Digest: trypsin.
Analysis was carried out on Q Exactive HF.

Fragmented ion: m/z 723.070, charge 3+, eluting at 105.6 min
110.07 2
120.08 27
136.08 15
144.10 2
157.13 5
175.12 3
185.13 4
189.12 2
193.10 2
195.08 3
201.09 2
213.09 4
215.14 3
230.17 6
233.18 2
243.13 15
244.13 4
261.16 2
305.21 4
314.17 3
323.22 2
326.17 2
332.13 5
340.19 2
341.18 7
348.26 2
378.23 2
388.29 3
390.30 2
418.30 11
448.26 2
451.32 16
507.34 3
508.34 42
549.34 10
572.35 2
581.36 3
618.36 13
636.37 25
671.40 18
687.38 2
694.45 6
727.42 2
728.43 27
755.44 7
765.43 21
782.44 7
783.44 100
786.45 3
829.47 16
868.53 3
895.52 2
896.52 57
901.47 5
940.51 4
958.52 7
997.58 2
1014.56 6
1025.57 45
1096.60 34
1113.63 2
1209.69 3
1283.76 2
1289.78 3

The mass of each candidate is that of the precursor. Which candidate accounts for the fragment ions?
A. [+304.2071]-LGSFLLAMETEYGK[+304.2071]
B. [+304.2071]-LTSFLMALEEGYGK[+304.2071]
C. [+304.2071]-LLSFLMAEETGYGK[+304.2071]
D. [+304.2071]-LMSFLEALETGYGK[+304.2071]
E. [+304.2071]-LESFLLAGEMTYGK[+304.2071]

[+304.2071]-LMSFLEALETGYGK[+304.2071], candidate D.

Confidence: almost certain
Peak assignments: imm F 120.08, imm Y 136.08, int(AL-CO) 157.13, int(AL) 185.13, int(EA) 201.09, int(LE-CO) 215.14, int(LE) 243.13, int(FL) 261.16, tag ion 305.21, int(LEA) 314.17, a1 390.30, b1 418.30, y1 451.32, y2 508.34, b2 549.34, b3-H2O 618.36, b3 636.37, y3 671.40, y4 728.43, a4 755.44, b4-H2O 765.43, b4 783.44, y5 829.47, a5 868.53, b5 896.52, y6-H2O 940.51, y6 958.52, a6 997.58, b6 1025.57, b7 1096.60, b8 1209.69